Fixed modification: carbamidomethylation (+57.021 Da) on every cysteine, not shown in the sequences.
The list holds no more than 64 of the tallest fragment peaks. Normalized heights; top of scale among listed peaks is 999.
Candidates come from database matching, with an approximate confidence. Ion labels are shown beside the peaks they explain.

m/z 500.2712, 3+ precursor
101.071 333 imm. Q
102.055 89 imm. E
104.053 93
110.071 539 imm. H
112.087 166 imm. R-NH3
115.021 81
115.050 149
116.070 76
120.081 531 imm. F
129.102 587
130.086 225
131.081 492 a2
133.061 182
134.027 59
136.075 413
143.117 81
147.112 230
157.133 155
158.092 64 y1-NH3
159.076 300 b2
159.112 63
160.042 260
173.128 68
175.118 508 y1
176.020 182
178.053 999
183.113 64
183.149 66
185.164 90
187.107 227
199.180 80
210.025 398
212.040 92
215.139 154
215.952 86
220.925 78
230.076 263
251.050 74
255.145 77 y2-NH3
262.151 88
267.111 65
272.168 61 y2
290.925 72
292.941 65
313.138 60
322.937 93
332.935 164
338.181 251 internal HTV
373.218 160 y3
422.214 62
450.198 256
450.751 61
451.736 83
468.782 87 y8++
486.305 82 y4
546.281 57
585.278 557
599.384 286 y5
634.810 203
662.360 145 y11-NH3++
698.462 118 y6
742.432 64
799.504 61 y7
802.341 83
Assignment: SAQFEHTVLITPR
P(correct): 99%
Competing matches: n/a
Modifications: none | Theoretical neutral mass: 1497.7940 Da | Error: -1.5 ppm | Bond coverage: 9 of 12 | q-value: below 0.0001 | Source protein: Methionine aminopeptidase 1D, mitochondrial (Metap1d, Q9CPW9) | Protein positions: 311-323 | Taxon: Mus musculus | Observed mass: 1497.792 Da | Order not fixed by the main ion series: S1-A2, Q3-E5

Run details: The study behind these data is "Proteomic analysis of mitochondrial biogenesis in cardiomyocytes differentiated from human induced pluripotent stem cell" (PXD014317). The study's record names Homo sapiens and Mus musculus. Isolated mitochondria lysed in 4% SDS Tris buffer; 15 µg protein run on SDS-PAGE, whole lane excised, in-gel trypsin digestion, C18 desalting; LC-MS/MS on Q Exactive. Sample conditions: material: heart; time: adult (90 days); extract: mitochondria-enriched protein extract. The protease here was trypsin. Recorded on Q Exactive.